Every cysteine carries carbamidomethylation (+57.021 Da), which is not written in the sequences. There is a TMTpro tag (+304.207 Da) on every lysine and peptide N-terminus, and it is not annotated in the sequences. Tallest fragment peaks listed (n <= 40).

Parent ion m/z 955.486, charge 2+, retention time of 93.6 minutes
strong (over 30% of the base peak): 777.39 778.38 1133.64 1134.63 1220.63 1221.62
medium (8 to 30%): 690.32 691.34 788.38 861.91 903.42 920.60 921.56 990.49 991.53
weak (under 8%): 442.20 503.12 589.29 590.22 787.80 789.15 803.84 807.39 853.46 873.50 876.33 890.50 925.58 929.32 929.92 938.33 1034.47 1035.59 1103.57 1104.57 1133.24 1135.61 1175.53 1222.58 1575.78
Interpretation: EACAALNVSPQEFGL
ID confidence: probable
Formula: C77[13C]7H133N19[15N]2O27S
Monoisotopic mass: 1908.9576 Da
Organism: Streptomyces formicae
Neutral mass: 1908.957 Da
Residues the ladder does not order: E1-A5, P10-L15
Labelled peaks: 690.32 is y6, 777.39 is y7, 807.39 is b5, 876.33 is y8, 903.42 is b6-NH3, 920.60 is b6, 921.56 is b6 isotope, 990.49 is y9, 1034.47 is b7, 1103.57 is y10, 1133.64 is b8, 1220.63 is b9

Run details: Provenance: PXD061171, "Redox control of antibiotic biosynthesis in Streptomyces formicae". Organism of origin: Streptomyces formicae. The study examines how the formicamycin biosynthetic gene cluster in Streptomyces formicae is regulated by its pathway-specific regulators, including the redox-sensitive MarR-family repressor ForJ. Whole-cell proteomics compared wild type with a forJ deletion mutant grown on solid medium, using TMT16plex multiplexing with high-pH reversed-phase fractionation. The protein sample was treated with trypsin for digestion. Mass spectrometer Orbitrap Eclipse, fragmentation CID. Fragment masses are of low resolution, good to about 0.5 m/z.